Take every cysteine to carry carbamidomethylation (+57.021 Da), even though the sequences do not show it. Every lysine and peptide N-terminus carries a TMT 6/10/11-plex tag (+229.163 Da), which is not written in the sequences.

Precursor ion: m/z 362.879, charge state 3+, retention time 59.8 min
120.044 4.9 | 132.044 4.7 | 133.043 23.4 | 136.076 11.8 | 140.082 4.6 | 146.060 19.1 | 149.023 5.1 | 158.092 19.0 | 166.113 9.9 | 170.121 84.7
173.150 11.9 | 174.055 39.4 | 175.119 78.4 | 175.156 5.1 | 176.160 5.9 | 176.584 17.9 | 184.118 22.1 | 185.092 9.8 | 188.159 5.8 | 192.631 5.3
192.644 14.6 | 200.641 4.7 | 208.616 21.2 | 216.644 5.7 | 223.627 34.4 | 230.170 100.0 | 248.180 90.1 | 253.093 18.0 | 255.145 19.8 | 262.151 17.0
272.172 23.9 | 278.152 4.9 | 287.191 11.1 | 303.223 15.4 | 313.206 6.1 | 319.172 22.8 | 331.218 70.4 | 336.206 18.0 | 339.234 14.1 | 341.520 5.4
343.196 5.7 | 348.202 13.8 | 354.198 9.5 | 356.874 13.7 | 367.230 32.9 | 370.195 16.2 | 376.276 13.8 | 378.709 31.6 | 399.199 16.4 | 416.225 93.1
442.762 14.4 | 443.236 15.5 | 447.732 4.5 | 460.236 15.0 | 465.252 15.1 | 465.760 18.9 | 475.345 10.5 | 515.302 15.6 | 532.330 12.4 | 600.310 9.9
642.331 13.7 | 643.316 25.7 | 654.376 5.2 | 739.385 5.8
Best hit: TPSRPGSR
ID confidence: 99%
PTMs: only the fixed ones
Elemental formula: C42[13C]4H80N15[15N]O14
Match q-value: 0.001
Organism: Homo sapiens
Annotated peaks: 175.119: y1, 262.151: y2, 319.172: y3, 416.225: y4, 208.616: y4²⁺, 378.709: y7²⁺, 331.218: b1, 515.302: b3, 336.206: b4²⁺, 158.092: y1-NH3, 399.199: y4-NH3, 278.152: y5-NH3²⁺, 642.331: y6-NH3, 739.385: y7-NH3, 370.195: y7-NH3²⁺, 654.376: b4-NH3, 303.223: a1, 356.874: parent-H2O³⁺, 230.170: whole tag

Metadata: Sample source (organism): Homo sapiens. Proteolysis was carried out with trypsin. The mass spectrometer used was Q Exactive, with HCD as the fragmentation method.